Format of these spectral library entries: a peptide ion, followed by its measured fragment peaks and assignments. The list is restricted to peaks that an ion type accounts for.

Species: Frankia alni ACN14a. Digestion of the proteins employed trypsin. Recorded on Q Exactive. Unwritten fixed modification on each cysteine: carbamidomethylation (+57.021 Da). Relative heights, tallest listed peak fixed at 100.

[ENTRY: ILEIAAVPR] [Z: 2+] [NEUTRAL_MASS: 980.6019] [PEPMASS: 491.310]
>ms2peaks
70.066 7 [imm P]
72.082 14 [imm V]
84.045 2 [imm E-18]
86.097 100 [imm L/I]
102.055 3 [imm E]
112.087 3 [imm R-17]
157.133 4 [internal IA-28]
158.093 2 [y1-17]
175.119 12 [y1]
185.128 4 [internal IA]
197.128 4 [internal VP]
199.181 60 [a2]
215.139 10 [internal LE-28]
227.175 34 [b2]
243.134 12 [internal LE]
255.145 16 [y2-17]
257.160 1 [y5(2+)]
272.172 15 [y2]
296.160 3 [internal EIA-18]
314.172 1 [internal EIA]
356.218 16 [b3]
371.240 7 [y3]
385.208 2 [internal EIAA]
427.256 2 [internal LEIA]
442.278 21 [y4]
513.315 38 [y5]
626.399 27 [y6]
737.429 3 [y7-18]
755.441 48 [y7]
868.534 6 [y8]
Confidence in the match: almost certain, 99%

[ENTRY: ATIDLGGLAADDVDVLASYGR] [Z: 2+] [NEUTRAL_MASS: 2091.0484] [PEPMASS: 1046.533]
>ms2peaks
155.082 6 [b2-18]
171.113 6 [internal LG]
173.093 16 [b2]
175.119 28 [y1]
201.122 12 [internal ID-28]
228.134 20 [internal LGG]
229.117 12 [internal ID]
232.141 10 [y2]
242.151 9 [internal GLA]
268.166 14 [b3-18]
299.172 17 [internal GGLA]
313.188 6 [internal GLAA]
330.166 9 [internal TID]
383.193 17 [b4-18]
395.206 8 [y3]
401.204 27 [b4]
482.233 23 [y4]
496.281 7 [b5-18]
553.278 29 [y5]
610.320 16 [b7-18]
628.331 11 [b7]
666.359 25 [y6]
723.411 11 [b8-18]
765.428 29 [y7]
880.456 20 [y8]
979.524 24 [y9]
1094.550 29 [y10]
1209.576 40 [y11]
1280.614 79 [y12]
1351.651 100 [y13]
1464.735 19 [y14]
1521.764 35 [y15]
1578.779 70 [y16]
1691.865 10 [y17]
Confidence in the match: almost certain, 99%

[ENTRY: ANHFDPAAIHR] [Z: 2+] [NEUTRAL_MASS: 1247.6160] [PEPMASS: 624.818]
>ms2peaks
110.072 53 [imm H]
112.088 7 [imm R-17]
120.081 2 [imm F]
157.109 3 [y1-18]
158.092 2 [a2]
169.097 8 [internal PA]
175.119 51 [y1]
252.110 3 [internal NH]
257.139 9 [internal HF-28]
284.124 2 [internal DPA]
285.134 9 [internal HF]
295.152 3 [a3]
305.136 19 [b3-18]
306.119 14 [b3-17]
312.177 7 [y2]
323.146 31 [b3]
400.162 10 [internal HFD]
453.186 3 [b4-17]
470.217 3 [b4]
496.303 2 [y4]
532.272 21 [y9(2+)]
568.215 8 [b5-17]
585.239 4 [b5]
589.297 3 [y10(2+)]
616.305 21 [p-17(2+)]
647.362 2 [y6-17]
664.390 100 [y6]
779.417 24 [y7]
926.485 29 [y8]
Confidence in the match: almost certain, 99%

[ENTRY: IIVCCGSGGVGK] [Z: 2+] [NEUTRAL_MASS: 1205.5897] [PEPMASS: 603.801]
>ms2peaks
84.081 8 [imm K-17]
86.097 94 [imm L/I]
129.103 20 [y1-18]
130.086 8 [y1-17]
133.043 5 [imm C(cam)]
147.113 11 [y1]
185.165 11 [internal IV-28]
186.123 2 [y2-18]
187.108 5 [y2-17]
199.180 100 [a2]
204.135 16 [y2]
213.160 5 [internal IV]
227.175 69 [b2]
232.111 5 [internal VC-28]
260.106 10 [internal VC]
303.203 4 [y3]
321.069 2 [internal CC]
326.243 5 [b3]
360.225 5 [y4]
378.090 2 [internal CCG]
417.247 7 [y5]
441.184 20 [y9(2+)]
486.272 2 [b4]
504.277 4 [y6]
561.301 20 [y7]
704.304 4 [y8-17]
721.331 32 [y8]
864.342 4 [y9-17]
881.361 37 [y9]
962.410 2 [y10-18]
980.429 51 [y10]
1093.507 4 [y11]
Confidence in the match: almost certain, 99%

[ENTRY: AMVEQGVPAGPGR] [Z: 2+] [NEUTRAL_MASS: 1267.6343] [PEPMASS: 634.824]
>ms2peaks
101.071 2 [imm Q]
129.065 1 [internal AG]
175.090 18 [a2]
175.118 6 [y1]
186.087 1 [internal QG]
201.123 5 [internal VE-28]
203.085 41 [b2]
203.120 3 [internal MV-28]
229.118 10 [internal VE]
231.116 2 [internal MV]
240.098 6 [internal EQ-18]
258.109 8 [internal EQ]
277.656 4 [y6(2+)]
285.155 3 [internal QGV]
297.119 3 [internal EQG-18]
302.153 12 [b3]
315.130 2 [internal EQG]
329.191 4 [y3]
339.165 2 [internal VEQ-18]
357.176 6 [internal VEQ]
360.159 2 [internal MVE]
369.189 3 [y4-17]
386.214 7 [y4]
403.201 2 [a4]
414.198 3 [internal VEQG]
431.195 5 [b4]
457.253 3 [y5]
537.277 5 [y6-17]
554.304 100 [y6]
653.373 6 [y7]
710.394 38 [y8]
821.429 7 [y9-17]
838.453 21 [y9]
949.480 3 [y10-18]
967.495 23 [y10]
1066.563 8 [y11]
Confidence in the match: almost certain, 99%